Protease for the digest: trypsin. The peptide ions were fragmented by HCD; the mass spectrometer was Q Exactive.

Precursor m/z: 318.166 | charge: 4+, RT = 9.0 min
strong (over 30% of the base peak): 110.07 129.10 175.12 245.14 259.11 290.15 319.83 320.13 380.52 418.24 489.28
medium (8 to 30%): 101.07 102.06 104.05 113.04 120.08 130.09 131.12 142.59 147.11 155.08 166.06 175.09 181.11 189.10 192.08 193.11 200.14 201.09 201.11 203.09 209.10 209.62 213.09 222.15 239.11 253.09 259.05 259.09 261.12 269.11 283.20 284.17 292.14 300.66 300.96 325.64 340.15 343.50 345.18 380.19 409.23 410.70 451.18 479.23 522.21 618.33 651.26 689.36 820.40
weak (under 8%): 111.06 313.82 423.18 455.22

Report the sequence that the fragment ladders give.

Since the precursor at m/z 318.166 has charge 4+, its neutral mass is 1268.635 Da.

The y ions, taken from the C-terminus, build up from water plus a proton (19.018):
y1 175.12: +156.10 = R
y2 290.15: +115.03 = D
y3 418.24: +128.09 = K
y4 489.28: +71.04 = A
y5 618.33: +129.05 = E
y6 689.36: +71.03 = A
y7 820.40: +131.04 = M
How far from the last y ion to MH+? 449.24 = residues not identified by this step

Reading, N- to C-terminus: (449.24 Da)MAEAKDR (unresolved stretches are given as masses).

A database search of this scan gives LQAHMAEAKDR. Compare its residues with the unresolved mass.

LQAH weighs 449.239, for the gap of 449.24.
Total: 1268.630 Da calculated, 1268.635 Da from the precursor.

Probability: 99%
Peak labels:
* 101.07 = imm Q
* 102.06 = imm E
* 104.05 = imm M
* 110.07 = imm H
* 175.09 = int(MA-CO)
* 175.12 = y1
* 181.11 = int(AH-CO)
* 200.14 = int(AK)
* 201.09 = int(AE)
* 201.11 = y3-NH3++
* 203.09 = int(MA)
* 209.10 = int(AH)
* 209.62 = y3++
* 245.14 = y4++
* 269.11 = int(HM)
* 290.15 = y2
* 300.66 = y5-H2O++
* 319.83 = y8+++
* 340.15 = int(AHM)
* 343.50 = y9+++
* 345.18 = y6++
* 410.70 = y7++
* 418.24 = y3
* 479.23 = y8++
* 489.28 = y4
* 618.33 = y5
* 689.36 = y6
* 820.40 = y7